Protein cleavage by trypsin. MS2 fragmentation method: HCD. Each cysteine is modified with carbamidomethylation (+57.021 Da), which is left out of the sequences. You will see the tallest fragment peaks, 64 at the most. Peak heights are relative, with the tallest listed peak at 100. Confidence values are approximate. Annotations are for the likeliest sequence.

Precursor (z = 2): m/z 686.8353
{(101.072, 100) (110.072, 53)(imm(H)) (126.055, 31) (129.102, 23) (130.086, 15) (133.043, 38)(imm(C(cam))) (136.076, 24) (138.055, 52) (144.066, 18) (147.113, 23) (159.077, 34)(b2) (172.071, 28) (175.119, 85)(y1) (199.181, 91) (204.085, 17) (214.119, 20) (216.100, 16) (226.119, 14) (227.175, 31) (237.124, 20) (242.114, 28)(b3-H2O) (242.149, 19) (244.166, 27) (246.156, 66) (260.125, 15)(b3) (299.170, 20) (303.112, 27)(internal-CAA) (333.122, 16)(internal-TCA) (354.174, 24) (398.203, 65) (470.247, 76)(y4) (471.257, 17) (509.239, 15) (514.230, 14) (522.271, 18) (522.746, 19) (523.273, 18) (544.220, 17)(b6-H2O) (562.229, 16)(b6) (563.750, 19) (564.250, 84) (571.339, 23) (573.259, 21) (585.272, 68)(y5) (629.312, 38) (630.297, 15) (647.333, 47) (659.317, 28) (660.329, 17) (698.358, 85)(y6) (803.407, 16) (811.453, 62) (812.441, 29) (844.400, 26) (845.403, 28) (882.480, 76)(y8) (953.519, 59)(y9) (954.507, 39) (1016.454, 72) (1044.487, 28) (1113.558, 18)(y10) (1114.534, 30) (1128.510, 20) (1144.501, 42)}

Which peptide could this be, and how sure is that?
TGTCAALIN(+0.98)GTHR [0.99]

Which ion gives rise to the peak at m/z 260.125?
m/z 260.125 is b3: the first 3 residues (TGT), charge 1+.

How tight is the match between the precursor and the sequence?
-0.3 ppm, based on a calculated m/z of 686.8355.

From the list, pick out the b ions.
b2, b3 and b6.

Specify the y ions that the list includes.
y1, y4, y5, y6, y8, y9 and y10.